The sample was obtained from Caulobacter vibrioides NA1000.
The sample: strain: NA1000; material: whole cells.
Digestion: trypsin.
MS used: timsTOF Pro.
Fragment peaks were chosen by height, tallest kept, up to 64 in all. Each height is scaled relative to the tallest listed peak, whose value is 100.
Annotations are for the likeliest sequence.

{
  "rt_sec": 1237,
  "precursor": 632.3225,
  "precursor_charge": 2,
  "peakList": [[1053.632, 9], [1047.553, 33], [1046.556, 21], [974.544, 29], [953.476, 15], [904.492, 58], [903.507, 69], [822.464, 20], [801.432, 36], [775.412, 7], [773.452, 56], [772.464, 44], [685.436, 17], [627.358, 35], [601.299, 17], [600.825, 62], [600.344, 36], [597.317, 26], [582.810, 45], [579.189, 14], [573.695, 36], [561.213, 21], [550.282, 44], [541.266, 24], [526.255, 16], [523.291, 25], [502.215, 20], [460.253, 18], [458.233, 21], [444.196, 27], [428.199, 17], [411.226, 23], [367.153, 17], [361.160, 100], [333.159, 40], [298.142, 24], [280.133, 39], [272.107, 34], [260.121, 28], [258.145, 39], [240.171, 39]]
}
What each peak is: 685.436 y6, 772.464 y7 +S, 903.507 y8 +M, 974.544 y9 +A, 523.291 y10 2+ +A, 361.160 b4, 272.107 b3-H2O, 428.199 b5-CH4SO, 561.213 b6-H2O, 550.282 b11-H2O 2+, 280.133 PAE-H2O internal, 298.142 PAE internal, 411.226 PAEL internal
Candidate: AM(+15.99)AAMSPAELKK 0.90
Elemental formula: C53H94N14O17S2 | Theoretical neutral mass: 1262.6363 Da | Error: -4.6 ppm | Bonds covered: 5 of 11 | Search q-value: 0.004 | Measured neutral mass: 1262.630 Da | Residues the ladder does not order: A1-M2, P7-K12